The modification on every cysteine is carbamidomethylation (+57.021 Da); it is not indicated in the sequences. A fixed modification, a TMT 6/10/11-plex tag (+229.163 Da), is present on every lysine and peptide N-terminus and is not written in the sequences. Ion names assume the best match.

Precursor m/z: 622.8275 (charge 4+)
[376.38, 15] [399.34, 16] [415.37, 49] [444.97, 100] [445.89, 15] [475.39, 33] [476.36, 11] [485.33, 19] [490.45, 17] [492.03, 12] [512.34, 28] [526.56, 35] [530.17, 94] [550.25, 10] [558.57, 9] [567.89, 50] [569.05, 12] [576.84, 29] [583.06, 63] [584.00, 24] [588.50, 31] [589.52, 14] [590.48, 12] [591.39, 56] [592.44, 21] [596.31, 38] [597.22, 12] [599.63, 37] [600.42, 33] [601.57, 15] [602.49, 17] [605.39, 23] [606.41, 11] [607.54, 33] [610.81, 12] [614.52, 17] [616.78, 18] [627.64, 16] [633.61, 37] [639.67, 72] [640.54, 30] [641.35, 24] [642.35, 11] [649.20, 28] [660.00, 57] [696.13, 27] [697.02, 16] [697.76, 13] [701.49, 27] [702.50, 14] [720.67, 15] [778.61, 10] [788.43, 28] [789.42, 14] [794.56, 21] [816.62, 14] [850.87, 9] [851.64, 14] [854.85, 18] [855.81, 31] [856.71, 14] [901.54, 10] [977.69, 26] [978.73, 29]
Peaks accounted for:
399.34 → y3
512.34 → y4
788.43 → y6
901.54 → y7
816.62 → y11++
633.61 → y13+++
591.39 → b3
794.56 → b9++
530.17 → b9+++
567.89 → b10+++
660.00 → b12+++
592.44 → b3 isotope
789.42 → y6 isotope
Possible identities:
#1 VFDEHKEEDLFELSHR (99%)
Modifications: only the fixed ones
Chemical formula: C106[13C]8H172N26[15N]2O34
Mass error: +0.4 ppm
Share of listed intensity explained: 27%
Protein: Protein diaphanous homolog 3 (DIAPH3, Q9NSV4)

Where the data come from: organism=Homo sapiens. Sample details: material: GFP-trap pulldown from cultured cells; treatment: GFP-trap pull-down; method: TMT 10plex, high-pH fractionated, SPS-MS3, Proteome Discoverer result file. The protease here was trypsin. Precursor fragmentation: CID. Fragments were measured at unit resolution, so match them within 0.5 m/z.